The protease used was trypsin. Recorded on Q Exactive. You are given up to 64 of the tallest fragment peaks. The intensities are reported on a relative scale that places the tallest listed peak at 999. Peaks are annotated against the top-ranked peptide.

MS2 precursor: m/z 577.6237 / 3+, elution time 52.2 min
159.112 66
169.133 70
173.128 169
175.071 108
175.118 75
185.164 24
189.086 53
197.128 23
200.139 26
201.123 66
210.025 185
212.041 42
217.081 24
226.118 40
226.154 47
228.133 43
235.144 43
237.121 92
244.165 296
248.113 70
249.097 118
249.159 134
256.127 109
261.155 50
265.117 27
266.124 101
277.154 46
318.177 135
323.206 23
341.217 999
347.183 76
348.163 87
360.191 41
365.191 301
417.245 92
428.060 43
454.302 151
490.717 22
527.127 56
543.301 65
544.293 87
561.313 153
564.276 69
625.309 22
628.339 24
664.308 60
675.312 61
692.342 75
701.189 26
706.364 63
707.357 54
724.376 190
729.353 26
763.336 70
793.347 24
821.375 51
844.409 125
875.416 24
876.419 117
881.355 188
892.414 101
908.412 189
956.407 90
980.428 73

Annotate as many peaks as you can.
261.155 y2, 318.177 y3, 417.245 y4, 564.276 y5, 692.342 y6, 821.375 y7, 908.412 y8, 266.124 b2, 365.191 b3, 561.313 b5, 724.376 b6, 628.339 y6-CH4SO, 675.312 y6-NH3, 844.409 y8-CH4SO, 248.113 b2-H2O, 249.097 b2-NH3, 347.183 b3-H2O, 348.163 b3-NH3, 543.301 b5-H2O, 706.364 b6-H2O, 360.191 internal-PVY

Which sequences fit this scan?
QHVPVYVSEQM(ox)VGNK, secure, 99%